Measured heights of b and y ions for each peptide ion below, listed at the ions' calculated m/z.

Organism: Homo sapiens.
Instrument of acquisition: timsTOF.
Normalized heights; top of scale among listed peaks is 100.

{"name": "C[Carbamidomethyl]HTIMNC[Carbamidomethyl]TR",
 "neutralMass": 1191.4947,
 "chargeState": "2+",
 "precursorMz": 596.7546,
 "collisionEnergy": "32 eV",
 "mz": [895.412, 681.281, 298.097, 917.343, 399.145, 794.365, 550.240, 1032.471, 512.229],
 "h": [100, 48, 44, 33, 32, 32, 25, 23, 15],
 "assignment": ["y7", "y5", "b2", "b7", "b3", "y6", "y4", "y8", "b4"]}

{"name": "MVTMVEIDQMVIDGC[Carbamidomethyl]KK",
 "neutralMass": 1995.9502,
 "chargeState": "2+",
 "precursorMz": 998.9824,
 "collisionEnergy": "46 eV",
 "mz": [332.164, 720.371, 819.439, 492.260, 562.273, 1047.485, 804.399, 691.315, 231.116, 919.426],
 "h": [100, 85, 75, 55, 53, 51, 47, 45, 42, 23],
 "assignment": ["b3", "y6", "y7", "y4", "b5", "b9", "b7", "b6", "b2", "b8"]}

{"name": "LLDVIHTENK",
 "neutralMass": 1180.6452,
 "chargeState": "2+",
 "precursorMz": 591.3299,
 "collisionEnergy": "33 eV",
 "mz": [955.484, 491.246, 628.305, 741.389, 342.202, 227.175, 792.461, 1068.568, 1035.547, 441.271, 390.198, 691.414, 921.504, 261.156, 554.355, 840.457],
 "h": [100, 92, 74, 61, 54, 49, 30, 24, 23, 19, 18, 18, 16, 16, 13, 11],
 "assignment": ["y8", "y4", "y5", "y6", "b3", "b2", "b7", "y9", "b9", "b4", "y3", "b6", "b8", "y2", "b5", "y7"]}